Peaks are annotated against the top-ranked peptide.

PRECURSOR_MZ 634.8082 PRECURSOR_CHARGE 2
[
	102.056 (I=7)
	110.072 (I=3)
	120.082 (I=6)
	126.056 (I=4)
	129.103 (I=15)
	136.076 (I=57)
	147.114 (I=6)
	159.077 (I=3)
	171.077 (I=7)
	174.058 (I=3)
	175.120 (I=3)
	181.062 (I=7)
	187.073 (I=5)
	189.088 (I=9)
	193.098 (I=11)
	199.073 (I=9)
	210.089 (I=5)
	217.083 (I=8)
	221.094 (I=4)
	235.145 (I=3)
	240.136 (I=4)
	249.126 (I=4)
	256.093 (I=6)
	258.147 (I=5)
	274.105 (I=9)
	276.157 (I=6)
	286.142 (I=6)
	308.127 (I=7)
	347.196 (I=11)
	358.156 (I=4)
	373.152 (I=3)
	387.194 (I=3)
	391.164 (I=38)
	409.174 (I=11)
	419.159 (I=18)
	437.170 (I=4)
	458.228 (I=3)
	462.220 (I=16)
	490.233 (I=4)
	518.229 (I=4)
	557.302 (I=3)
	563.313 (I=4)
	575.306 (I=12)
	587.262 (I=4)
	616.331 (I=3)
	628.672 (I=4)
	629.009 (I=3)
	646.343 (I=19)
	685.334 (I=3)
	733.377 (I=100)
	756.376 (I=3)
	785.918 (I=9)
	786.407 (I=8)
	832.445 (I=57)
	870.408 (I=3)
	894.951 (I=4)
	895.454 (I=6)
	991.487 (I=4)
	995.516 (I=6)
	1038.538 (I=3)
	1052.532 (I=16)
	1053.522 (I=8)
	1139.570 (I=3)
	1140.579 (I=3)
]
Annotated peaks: y1 at 147.114 | y2 at 276.157 | y3 at 347.196 | y4 at 462.220 | y5 at 575.306 | y6 at 646.343 | y7 at 733.377 | y8 at 832.445 | y9 at 995.516 | y10 at 1052.532 | y11 at 1139.570 | b2 at 217.083 | b3 at 274.105 | b4 at 437.170 | y1-H2O at 129.103 | y2-H2O at 258.147 | y5-H2O at 557.302 | b2-H2O at 199.073 | b3-H2O at 256.093 | b4-H2O at 419.159 | b5-H2O at 518.229 | a1 at 102.056 | a2 at 189.088 | a4 at 409.174 | internal-SA at 159.077 | internal-DA at 187.073 | internal-GY-CO at 193.098 | internal-GY at 221.094 | internal-SGY at 308.127 | imm Y at 136.076 | y11 iso1 at 1140.579
Best hit: ESGYVSAIDAEK - 99%
PTMs: none
Elemental formula: C54H85N13O22
Theoretical neutral mass: 1267.5932 Da
Precursor error: +6.8 ppm
Cleavages seen: 11 of 11
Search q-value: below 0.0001
Source protein: Pyrimidine-nucleoside phosphorylase (DEACI_1291, A0A8S0W2D9)
Protein positions: 342-353
Organism: Acididesulfobacillus acetoxydans
Observed mass: 1267.602 Da
Order not shown by the fragments: none

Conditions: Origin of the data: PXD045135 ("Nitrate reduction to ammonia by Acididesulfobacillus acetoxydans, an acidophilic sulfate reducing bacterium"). The sample is from Acididesulfobacillus acetoxydans. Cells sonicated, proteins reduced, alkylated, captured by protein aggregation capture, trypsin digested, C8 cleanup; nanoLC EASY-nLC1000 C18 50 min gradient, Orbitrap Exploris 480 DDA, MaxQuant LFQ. Recorded for this sample: strain: DSM 29876; material: cells; medium: anoxic basal medium with glycerol and yeast extract; time: mid-exponential phase; treatment: nitrate as electron acceptor (20 mM nitrate). Digestion protease: trypsin. The instrument in this experiment was Orbitrap Exploris 480; ions were fragmented by HCD.